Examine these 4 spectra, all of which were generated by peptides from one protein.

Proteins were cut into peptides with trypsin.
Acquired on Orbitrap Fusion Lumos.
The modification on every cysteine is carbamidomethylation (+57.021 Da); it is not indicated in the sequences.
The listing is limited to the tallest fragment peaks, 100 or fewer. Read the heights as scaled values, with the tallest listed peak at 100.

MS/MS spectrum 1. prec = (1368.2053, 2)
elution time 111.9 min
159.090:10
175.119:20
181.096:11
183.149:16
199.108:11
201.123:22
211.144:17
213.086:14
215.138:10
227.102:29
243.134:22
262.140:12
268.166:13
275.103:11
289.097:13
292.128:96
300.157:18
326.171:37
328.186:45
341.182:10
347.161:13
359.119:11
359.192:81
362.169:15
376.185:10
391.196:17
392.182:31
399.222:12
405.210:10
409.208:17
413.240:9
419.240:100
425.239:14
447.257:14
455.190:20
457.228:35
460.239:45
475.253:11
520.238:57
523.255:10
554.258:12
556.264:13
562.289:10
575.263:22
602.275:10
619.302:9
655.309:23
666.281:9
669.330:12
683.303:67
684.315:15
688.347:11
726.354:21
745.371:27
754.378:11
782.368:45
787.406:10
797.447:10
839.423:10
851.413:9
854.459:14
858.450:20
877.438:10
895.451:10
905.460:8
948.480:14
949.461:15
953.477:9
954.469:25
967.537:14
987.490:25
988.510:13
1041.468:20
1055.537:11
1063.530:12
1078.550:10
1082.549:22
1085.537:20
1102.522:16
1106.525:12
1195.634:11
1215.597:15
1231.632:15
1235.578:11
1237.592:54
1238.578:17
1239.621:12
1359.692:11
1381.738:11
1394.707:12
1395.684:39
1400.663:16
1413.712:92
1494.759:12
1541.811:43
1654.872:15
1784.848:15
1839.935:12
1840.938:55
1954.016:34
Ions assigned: 262.140 -> y(2)+, 359.192 -> y(3)+, 460.239 -> y(4)+, 575.263 -> y(5)+, 688.347 -> y(6)+, 745.371 -> y(7)+, 858.450 -> y(8)+, 987.490 -> y(9)+, 1102.522 -> y(10)+, 1215.597 -> y(11)+, 1413.712 -> y(13)+, 1541.811 -> y(14)+, 1654.872 -> y(15)+, 1840.938 -> y(17)+, 1954.016 -> y(18)+, 392.182 -> b(3)+, 520.238 -> b(4)+, 683.303 -> b(5)+, 782.368 -> b(6)+, 895.451 -> b(7)+, 341.182 -> y(3)-H2O+, 1395.684 -> y(13)-H2O+, 666.281 -> b(5)-NH3+, 877.438 -> b(7)-H2O+, 201.123 -> a(2)+, 655.309 -> a(5)+, 754.378 -> a(6)+, 1359.692 -> parent-NH3++, 300.157 -> internal LGE, 391.196 -> internal QYV, 399.222 -> internal VLGE, 405.210 -> internal IYQ, 413.240 -> internal LGEI, 455.190 -> internal YQY, 554.258 -> internal YQYV
Best match: DIYQYVLGEIKPTLDELGIDTPDK
Confidence: high, 99%
Also possible: none close

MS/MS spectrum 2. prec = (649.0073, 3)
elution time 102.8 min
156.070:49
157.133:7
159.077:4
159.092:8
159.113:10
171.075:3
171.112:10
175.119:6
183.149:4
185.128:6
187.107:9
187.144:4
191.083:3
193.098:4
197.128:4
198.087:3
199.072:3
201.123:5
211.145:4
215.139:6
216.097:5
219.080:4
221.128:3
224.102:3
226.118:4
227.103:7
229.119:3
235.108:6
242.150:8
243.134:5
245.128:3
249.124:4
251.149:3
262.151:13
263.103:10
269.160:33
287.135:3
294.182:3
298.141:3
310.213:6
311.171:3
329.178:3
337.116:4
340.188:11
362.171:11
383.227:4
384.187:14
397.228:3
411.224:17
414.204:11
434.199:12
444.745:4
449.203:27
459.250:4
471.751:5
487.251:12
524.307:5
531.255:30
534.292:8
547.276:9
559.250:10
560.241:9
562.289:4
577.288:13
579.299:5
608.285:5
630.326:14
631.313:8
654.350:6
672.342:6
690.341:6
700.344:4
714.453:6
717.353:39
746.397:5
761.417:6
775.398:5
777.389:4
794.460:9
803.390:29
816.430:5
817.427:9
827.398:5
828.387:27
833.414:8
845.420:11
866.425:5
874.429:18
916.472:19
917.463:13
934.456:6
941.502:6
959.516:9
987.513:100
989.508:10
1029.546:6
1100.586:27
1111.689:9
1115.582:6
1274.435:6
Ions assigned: 269.160 -> y(2)+, 384.187 -> y(3)+, 531.255 -> y(4)+, 630.326 -> y(5)+, 717.353 -> y(6)+, 845.420 -> y(7)+, 1029.546 -> y(9)+, 171.112 -> b(2)+, 449.203 -> b(4)+, 577.288 -> b(5)+, 803.390 -> b(7)+, 916.472 -> b(8)+, 987.513 -> b(9)+, 1100.586 -> b(10)+, 251.149 -> y(2)-H2O+, 827.398 -> y(7)-H2O+, 828.387 -> y(7)-NH3+, 414.204 -> y(7)-H2O++, 775.398 -> a(7)+, 959.516 -> a(9)+, 157.133 -> internal LA-CO, 159.113 -> internal SV-CO, 185.128 -> internal LA, 187.107 -> internal SV, 198.087 -> internal QS-H2O, 201.123 -> internal DI-CO, 215.139 -> internal EL-CO, 216.097 -> internal QS, 227.103 -> internal PE, 229.119 -> internal DI, 235.108 -> internal FD-CO, 242.150 -> internal LQ, 243.134 -> internal EL, 263.103 -> internal FD, 340.188 -> internal PEL, 362.171 -> internal VFD, 411.224 -> internal PELA, 524.307 -> internal PELAL
Best match: LGYDKPELALQSVFDIH
Confidence: high, 99%
Also possible: none close

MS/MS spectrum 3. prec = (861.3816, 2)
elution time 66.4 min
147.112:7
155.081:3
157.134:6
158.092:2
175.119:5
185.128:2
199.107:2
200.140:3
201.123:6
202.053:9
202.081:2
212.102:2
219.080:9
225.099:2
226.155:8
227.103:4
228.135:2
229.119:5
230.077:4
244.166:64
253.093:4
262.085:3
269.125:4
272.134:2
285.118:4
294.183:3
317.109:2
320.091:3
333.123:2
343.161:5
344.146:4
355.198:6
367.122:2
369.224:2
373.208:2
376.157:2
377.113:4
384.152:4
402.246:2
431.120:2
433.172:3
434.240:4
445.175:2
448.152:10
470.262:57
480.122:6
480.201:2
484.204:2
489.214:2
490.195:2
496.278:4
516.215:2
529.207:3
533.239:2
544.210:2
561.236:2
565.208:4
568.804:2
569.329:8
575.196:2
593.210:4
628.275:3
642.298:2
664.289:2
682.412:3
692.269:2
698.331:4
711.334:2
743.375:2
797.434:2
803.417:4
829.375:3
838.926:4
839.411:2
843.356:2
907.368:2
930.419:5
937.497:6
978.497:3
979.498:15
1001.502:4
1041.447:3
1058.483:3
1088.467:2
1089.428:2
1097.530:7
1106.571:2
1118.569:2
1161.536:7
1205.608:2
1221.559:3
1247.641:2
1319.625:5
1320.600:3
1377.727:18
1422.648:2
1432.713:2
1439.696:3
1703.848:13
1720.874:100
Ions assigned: 147.112 -> y(1)+, 244.166 -> y(2)+, 373.208 -> y(3)+, 470.262 -> y(4)+, 569.329 -> y(5)+, 682.412 -> y(6)+, 797.434 -> y(7)+, 1001.502 -> y(9)+, 1161.536 -> y(10)+, 219.080 -> b(2)+, 333.123 -> b(3)+, 448.152 -> b(4)+, 561.236 -> b(5)+, 226.155 -> y(2)-H2O+, 355.198 -> y(3)-H2O+, 937.497 -> y(9)-CH4SO+, 1097.530 -> y(10)-CH4SO+, 155.081 -> b(2)-CH4SO+, 269.125 -> b(3)-CH4SO+, 384.152 -> b(4)-CH4SO+, 431.120 -> b(4)-NH3+, 544.210 -> b(5)-NH3+, 1089.428 -> b(10)-CH4SO+, 533.239 -> a(5)+, 320.091 -> internal GM(+15.99)D, 343.161 -> internal NDL, 376.157 -> internal M(+15.99)DL, 377.113 -> internal M(+15.99)ND, 433.172 -> internal GM(+15.99)DL, 480.122 -> internal CGM(+15.99)D, 490.195 -> internal M(+15.99)NDL
Best match: AM(+15.99)NDLCGM(+15.99)DLVPEPK
Confidence: high, 99%
Also possible: none close

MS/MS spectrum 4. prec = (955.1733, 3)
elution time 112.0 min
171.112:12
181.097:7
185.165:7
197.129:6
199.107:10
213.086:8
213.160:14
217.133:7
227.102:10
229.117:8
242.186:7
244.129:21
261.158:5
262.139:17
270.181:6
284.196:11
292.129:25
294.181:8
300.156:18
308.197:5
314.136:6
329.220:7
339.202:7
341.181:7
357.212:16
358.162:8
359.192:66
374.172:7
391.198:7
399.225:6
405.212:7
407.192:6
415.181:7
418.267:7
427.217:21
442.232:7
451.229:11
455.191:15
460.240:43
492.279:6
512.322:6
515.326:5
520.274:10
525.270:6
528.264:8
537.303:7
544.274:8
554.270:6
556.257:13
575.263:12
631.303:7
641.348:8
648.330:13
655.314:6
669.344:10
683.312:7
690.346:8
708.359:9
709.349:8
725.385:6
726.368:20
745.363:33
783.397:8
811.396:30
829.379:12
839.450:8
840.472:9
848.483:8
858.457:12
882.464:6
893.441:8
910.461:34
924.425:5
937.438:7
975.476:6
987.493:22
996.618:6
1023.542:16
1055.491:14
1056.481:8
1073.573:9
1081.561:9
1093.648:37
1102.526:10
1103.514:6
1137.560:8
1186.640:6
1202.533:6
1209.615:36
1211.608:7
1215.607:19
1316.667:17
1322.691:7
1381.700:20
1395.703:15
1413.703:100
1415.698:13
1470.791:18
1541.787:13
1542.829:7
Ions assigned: 262.139 -> y(2)+, 359.192 -> y(3)+, 460.240 -> y(4)+, 575.263 -> y(5)+, 745.363 -> y(7)+, 858.457 -> y(8)+, 987.493 -> y(9)+, 1102.526 -> y(10)+, 1215.607 -> y(11)+, 1316.667 -> y(12)+, 1413.703 -> y(13)+, 1541.787 -> y(14)+, 244.129 -> b(2)+, 357.212 -> b(3)+, 520.274 -> b(4)+, 648.330 -> b(5)+, 811.396 -> b(6)+, 910.461 -> b(7)+, 1023.542 -> b(8)+, 1209.615 -> b(10)+, 1322.691 -> b(11)+, 341.181 -> y(3)-H2O+, 442.232 -> y(4)-H2O+, 1395.703 -> y(13)-H2O+, 227.102 -> b(2)-NH3+, 339.202 -> b(3)-H2O+, 631.303 -> b(5)-NH3+, 893.441 -> b(7)-NH3+, 329.220 -> a(3)+, 492.279 -> a(4)+, 783.397 -> a(6)+, 882.464 -> a(7)+, 171.112 -> internal LG, 181.097 -> internal PT-H2O, 185.165 -> internal VL-CO, 199.107 -> internal PT, 213.086 -> internal PD, 213.160 -> internal VL, 229.117 -> internal DI, 242.186 -> internal IK, 270.181 -> internal VLG, 284.196 -> internal LGI, 292.129 -> internal YQ, 300.156 -> internal LGE, 314.136 -> internal DTP, 358.162 -> internal LDE, 391.198 -> internal QYV, 399.225 -> internal VLGE, 405.212 -> internal IYQ, 415.181 -> internal DELG, 427.217 -> internal PTLD, 455.191 -> internal YQY, 556.257 -> internal PTLDE, 669.344 -> internal PTLDEL
Best match: KDIYQYVLGEIKPTLDELGIDTPDK
Confidence: high, 99%
Also possible: none close

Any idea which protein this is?
Cytochrome c oxidase subunit 5A, mitochondrial (g.8202, A0A1B6EWA9, Cuerna arida).

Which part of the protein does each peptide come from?
AMNDLCGMDLVPEPK (64-78), KDIYQYVLGEIKPTLDELGIDTPDK (111-135), DIYQYVLGEIKPTLDELGIDTPDK (112-135), LGYDKPELALQSVFDIH (136-152).

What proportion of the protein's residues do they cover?
57 of the 152 residues, or 38%.